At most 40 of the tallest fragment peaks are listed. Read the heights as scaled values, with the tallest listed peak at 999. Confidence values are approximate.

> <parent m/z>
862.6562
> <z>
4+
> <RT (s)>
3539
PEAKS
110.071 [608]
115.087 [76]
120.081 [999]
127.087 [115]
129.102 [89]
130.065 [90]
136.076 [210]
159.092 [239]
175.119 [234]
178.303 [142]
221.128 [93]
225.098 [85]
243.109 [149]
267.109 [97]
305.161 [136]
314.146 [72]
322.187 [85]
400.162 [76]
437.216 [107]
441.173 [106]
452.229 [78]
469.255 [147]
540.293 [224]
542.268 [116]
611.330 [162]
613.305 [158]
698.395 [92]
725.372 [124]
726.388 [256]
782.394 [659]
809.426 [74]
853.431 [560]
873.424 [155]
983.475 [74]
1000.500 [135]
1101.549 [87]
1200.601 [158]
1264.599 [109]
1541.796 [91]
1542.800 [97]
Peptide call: QRQEALM[Oxidation]LYDVLEHSTDWDTFAGNAAFFR
P(correct): 0.98
Competing matches: -
Modifications: oxidation on M7; Elemental formula: C154H223N41O48S; Theoretical neutral mass: 3446.5990 Da; Matched intensity: 91%; Bond coverage: 15 of 28; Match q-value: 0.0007; Neutral mass: 3446.596 Da
Assignments: 175.12 is y1+; 322.19 is y2+; 469.26 is y3+; 540.29 is y4+; 611.33 is y5+; 725.37 is y6+; 782.39 is y7+; 853.43 is y8+; 1000.50 is y9+; 1101.55 is y10+; 542.27 is b4+; 613.31 is b5+; 726.39 is b6+; 873.42 is b7+; 437.22 is b7++; 1264.60 is b10+; 305.16 is y2-NH3+; 452.23 is y3-NH3+; 983.48 is y9-NH3+; 809.43 is b7-CH4SO+; 1200.60 is b10-CH4SO+; 1541.80 is b13-CH4SO+; 698.40 is a6+; 225.10 is internal HS; 243.11 is internal AGN; 267.11 is internal EH; 314.15 is internal AGNA; 441.17 is internal HSTD; 110.07 is immonium H; 120.08 is immonium F; 136.08 is immonium Y; 159.09 is immonium W; 1542.80 is b13-CH4SO+ M+1

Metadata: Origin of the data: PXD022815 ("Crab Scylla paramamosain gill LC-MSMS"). Biological source: Scylla paramamosain. Digested with trypsin. Fragmentation was carried out by HCD, with Orbitrap Fusion Lumos as the instrument.